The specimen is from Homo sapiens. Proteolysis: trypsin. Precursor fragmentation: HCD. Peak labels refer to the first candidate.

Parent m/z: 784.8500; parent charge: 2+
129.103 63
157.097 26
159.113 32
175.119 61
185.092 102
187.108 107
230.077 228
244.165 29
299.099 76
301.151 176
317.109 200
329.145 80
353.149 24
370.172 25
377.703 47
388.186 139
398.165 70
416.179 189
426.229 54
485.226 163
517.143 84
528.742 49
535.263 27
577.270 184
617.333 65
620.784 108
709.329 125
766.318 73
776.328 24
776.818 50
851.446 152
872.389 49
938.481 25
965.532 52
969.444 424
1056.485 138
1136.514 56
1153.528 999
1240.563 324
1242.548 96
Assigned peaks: 175.119 [y1], 535.263 [y4], 709.329 [y6], 872.389 [y7], 969.444 [y8], 485.226 [y8 2+], 1056.485 [y9], 528.742 [y9 2+], 1153.528 [y10], 577.270 [y10 2+], 1240.563 [y11], 620.784 [y11 2+], 230.077 [b3], 329.145 [b4], 416.179 [b5], 398.165 [b5-H2O], 301.151 [a4], 388.186 [a5], 157.097 [internal SP-CO], 159.113 [internal VS-CO], 185.092 [internal SP], 187.108 [internal VS]
Interpretation: GGDVSPSPYSSSSWR
Confidence in the match: very strong, 99%
Modifications: none
Molecular formula: C67H97N19O25
Error: -3.1 ppm
Explained intensity: 76%
Bond coverage: 9 of 14